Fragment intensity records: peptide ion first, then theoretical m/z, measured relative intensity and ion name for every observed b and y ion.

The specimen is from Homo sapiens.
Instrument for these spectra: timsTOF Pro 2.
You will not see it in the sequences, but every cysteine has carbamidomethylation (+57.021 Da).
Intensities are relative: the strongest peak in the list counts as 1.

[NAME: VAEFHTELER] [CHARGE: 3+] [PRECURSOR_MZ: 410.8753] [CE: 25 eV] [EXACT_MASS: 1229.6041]
392.701 : 0.789 [y6++]
417.246 : 0.324 [y3+]
466.235 : 0.423 [y7++]
546.288 : 0.690 [y4+]
647.336 : 0.690 [y5+]
685.330 : 0.394 [b6+]
784.395 : 0.535 [y6+]
931.463 : 1.000 [y7+]

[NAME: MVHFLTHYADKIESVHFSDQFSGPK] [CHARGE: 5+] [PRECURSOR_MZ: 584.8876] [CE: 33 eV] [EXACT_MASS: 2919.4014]
244.166 : 0.295 [y2+]
301.187 : 0.420 [y3+]
368.175 : 1.000 [b3+]
388.219 : 0.591 [y4+]
433.206 : 0.750 [y8++]
433.721 : 0.966 [b7++]
515.244 : 0.148 [b4+]
515.252 : 0.716 [b8++]
535.287 : 0.477 [y5+]
575.270 : 0.886 [y10++]
608.284 : 0.523 [b10++]
628.328 : 0.114 [b5+]
663.346 : 0.386 [y6+]
668.320 : 0.386 [y12++]
729.375 : 0.648 [b6+]
778.373 : 0.557 [y7+]
865.405 : 0.466 [y8+]
866.434 : 0.125 [b7+]
1012.473 : 0.273 [y9+]
1029.497 : 0.330 [b8+]
1149.532 : 0.239 [y10+]
1456.741 : 0.273 [b12+]

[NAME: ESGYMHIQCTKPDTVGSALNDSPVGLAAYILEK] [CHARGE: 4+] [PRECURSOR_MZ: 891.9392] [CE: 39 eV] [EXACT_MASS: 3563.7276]
502.324 : 0.219 [y4+]
587.348 : 1.000 [y11++]
630.864 : 0.098 [y12++]
665.387 : 0.504 [y5+]
736.424 : 0.195 [y6+]
807.461 : 0.081 [y7+]
874.393 : 0.366 [b15++]
946.409 : 0.406 [b8+]
946.419 : 0.683 [b17++]
977.567 : 0.374 [y9+]
981.938 : 0.724 [b18++]
1038.480 : 0.081 [b19++]
1076.635 : 0.423 [y10+]
1095.501 : 0.415 [b20++]
1153.015 : 0.081 [b21++]
1173.688 : 0.195 [y11+]
1196.531 : 0.504 [b22++]
1207.487 : 0.081 [b10+]
1323.102 : 0.390 [b25++]
1489.790 : 0.098 [y14+]

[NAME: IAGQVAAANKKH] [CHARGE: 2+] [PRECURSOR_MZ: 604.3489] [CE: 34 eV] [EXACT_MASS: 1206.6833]
242.150 : 0.116 [b3+]
284.172 : 0.020 [y2+]
370.208 : 0.183 [b4+]
412.267 : 0.221 [y3+]
469.277 : 0.084 [b5+]
526.310 : 0.221 [y4+]
540.314 : 0.059 [b6+]
597.347 : 0.516 [y5+]
611.351 : 0.084 [b7+]
668.384 : 0.320 [y6+]
682.388 : 0.073 [b8+]
739.421 : 1.000 [y7+]
796.431 : 0.075 [b9+]
838.489 : 0.286 [y8+]
924.526 : 0.037 [b10+]
966.548 : 0.068 [y9+]
1023.569 : 0.018 [y10+]
1052.621 : 0.123 [b11+]
1094.607 : 0.219 [y11+]

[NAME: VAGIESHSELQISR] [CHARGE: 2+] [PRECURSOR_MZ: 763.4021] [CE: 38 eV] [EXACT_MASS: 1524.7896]
228.134 : 0.403 [b3+]
341.218 : 0.844 [b4+]
470.261 : 0.610 [b5+]
503.294 : 0.143 [y4+]
616.378 : 1.000 [y5+]
694.352 : 0.532 [b7+]
745.420 : 0.299 [y6+]
781.384 : 0.584 [b8+]
832.452 : 0.935 [y7+]
910.427 : 0.831 [b9+]
969.511 : 0.143 [y8+]
1023.511 : 0.649 [b10+]
1056.543 : 0.377 [y9+]
1151.569 : 0.286 [b11+]
1185.586 : 0.675 [y10+]
1298.670 : 0.169 [y11+]
1351.685 : 0.364 [b13+]
1355.691 : 0.584 [y12+]
1426.729 : 0.559 [y13+]

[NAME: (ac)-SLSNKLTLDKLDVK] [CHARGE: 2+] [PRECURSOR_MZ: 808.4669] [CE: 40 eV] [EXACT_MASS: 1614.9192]
243.134 : 0.415 [b2+]
246.181 : 0.564 [y2+]
330.166 : 0.138 [b3+]
361.208 : 0.649 [y3+]
444.209 : 0.660 [b4+]
474.292 : 0.309 [y4+]
572.304 : 0.266 [b5+]
602.387 : 0.596 [y5+]
685.388 : 0.606 [b6+]
717.414 : 0.394 [y6+]
786.436 : 0.255 [b7+]
830.498 : 0.575 [y7+]
899.520 : 0.489 [b8+]
931.546 : 1.000 [y8+]
1014.547 : 0.117 [b9+]
1044.630 : 0.627 [y9+]
1142.642 : 0.138 [b10+]
1172.725 : 0.383 [y10+]
1255.726 : 0.362 [b11+]
1286.768 : 0.798 [y11+]
1370.753 : 0.266 [b12+]
1373.800 : 0.362 [y12+]